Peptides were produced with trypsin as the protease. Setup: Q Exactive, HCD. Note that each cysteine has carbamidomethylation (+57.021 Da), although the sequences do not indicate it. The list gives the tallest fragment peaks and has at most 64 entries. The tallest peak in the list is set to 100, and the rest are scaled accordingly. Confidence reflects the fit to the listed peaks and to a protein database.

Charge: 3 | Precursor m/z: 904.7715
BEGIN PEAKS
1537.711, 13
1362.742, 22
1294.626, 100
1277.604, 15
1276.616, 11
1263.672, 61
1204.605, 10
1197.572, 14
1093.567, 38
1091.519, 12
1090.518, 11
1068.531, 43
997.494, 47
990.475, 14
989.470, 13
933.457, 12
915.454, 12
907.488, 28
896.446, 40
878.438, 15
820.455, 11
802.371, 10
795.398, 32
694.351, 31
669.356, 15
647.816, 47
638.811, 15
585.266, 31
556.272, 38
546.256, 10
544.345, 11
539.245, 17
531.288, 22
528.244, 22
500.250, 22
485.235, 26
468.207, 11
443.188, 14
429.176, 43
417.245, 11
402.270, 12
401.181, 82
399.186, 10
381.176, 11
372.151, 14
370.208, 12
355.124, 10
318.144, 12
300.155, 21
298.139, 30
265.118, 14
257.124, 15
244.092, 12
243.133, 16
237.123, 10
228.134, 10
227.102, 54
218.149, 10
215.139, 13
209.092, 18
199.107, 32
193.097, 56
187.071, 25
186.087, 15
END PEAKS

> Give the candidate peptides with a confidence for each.
DAINAAITYLEGGEPEATTTYNNGVK - confident

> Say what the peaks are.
{"186.087": "internal-NA", "187.071": "b2", "199.107": "internal-EP-28", "209.092": "internal-EP-18", "215.139": "internal-IT", "227.102": "internal-EP", "228.134": "internal-IN", "237.123": "internal-TY-28", "243.133": "internal-LE", "244.092": "internal-EGG", "257.124": "internal-NAA", "265.118": "internal-TY", "298.139": "internal-PEA", "300.155": "b3", "370.208": "internal-AINA", "399.186": "internal-PEAT", "417.245": "y4", "468.207": "b5-17", "485.235": "b5", "531.288": "y5", "539.245": "b6-17", "556.272": "b6", "638.811": "y12-18(2+)", "647.816": "y12(2+)", "669.356": "b7", "694.351": "y6", "795.398": "y7", "878.438": "y8-18", "896.446": "y8", "915.454": "b9-18", "997.494": "y9", "1068.531": "y10", "1197.572": "y11", "1276.616": "y12-18", "1277.604": "y12-17", "1294.626": "y12", "1537.711": "y15"}

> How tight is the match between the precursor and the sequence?
Theory gives m/z 904.7715; the error is then 0.0 ppm.

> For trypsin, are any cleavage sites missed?
It has none.

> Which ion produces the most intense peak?
The peak at m/z 1294.626 comes from y12, that is, the last 12 residues (PEATTTYNNGVK), charge 1+.